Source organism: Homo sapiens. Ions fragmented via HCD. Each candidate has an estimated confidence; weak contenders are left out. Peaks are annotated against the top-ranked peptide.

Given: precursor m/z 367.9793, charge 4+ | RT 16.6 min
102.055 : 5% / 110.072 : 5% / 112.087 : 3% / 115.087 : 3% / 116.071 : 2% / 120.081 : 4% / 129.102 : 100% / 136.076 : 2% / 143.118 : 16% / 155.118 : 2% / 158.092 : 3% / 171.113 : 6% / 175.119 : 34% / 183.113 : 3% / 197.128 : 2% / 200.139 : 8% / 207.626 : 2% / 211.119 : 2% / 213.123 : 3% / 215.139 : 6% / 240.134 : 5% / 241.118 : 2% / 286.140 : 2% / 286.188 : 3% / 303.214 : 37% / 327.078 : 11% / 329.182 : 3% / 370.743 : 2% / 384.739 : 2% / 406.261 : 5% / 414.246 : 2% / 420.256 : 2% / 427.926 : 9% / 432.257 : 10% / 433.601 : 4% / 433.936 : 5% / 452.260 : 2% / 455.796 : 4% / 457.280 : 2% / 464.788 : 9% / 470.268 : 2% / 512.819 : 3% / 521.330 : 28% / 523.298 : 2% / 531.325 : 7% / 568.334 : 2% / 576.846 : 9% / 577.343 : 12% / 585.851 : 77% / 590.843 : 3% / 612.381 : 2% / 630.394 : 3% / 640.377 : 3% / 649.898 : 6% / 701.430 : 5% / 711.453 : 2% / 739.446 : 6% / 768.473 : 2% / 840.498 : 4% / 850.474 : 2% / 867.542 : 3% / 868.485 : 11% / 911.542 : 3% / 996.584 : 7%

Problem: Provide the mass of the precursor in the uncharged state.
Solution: Computed: 1467.888 Da. Method: (m/z − 1.00728) × 4.

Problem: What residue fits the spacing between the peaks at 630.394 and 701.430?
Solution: Spacing 71.036 -> alanine (A), residue mass 71.037.

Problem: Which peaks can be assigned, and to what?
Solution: 175.119 is y1 +R, 303.214 is y2 +K, 432.257 is y3 +E, 531.325 is y4 +V, 630.394 is y5 +V, 701.430 is y6 +A, 464.788 is y8(2+) +AR, 521.330 is y9(2+) +I, 585.851 is y10(2+) +E, 649.898 is y11(2+) +K, 433.601 is y11(3+), 457.280 is y12(3+) +A, 171.113 is b2 +VA, 768.473 is b7, 384.739 is b7(2+), 420.256 is b8(2+) +A, 158.092 is y1-NH3, 286.188 is y2-NH3, 414.246 is y3-H2O, 207.626 is y3-H2O(2+), 840.498 is y7-NH3, 911.542 is y8-NH3, 512.819 is y9-NH3(2+), 576.846 is y10-H2O(2+), 577.343 is y10-NH3(2+), 143.118 is a2, 200.139 is int AK, 329.182 is int AKE, 470.268 is int EIAR, 102.055 is Imm-E, 112.087 is Imm-R-NH3, 433.936 is y11(3+) isotope

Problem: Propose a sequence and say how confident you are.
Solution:
* VAKEIARAVVEKR (prob. 99%)

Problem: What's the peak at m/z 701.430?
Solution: What appears at m/z 701.430 is y6, namely the last 6 residues (AVVEKR), charge 1+.

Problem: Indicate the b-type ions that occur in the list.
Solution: b2, b7 and b8.

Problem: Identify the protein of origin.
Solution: Protein CutA (CUTA, O60888), residues 80 to 92.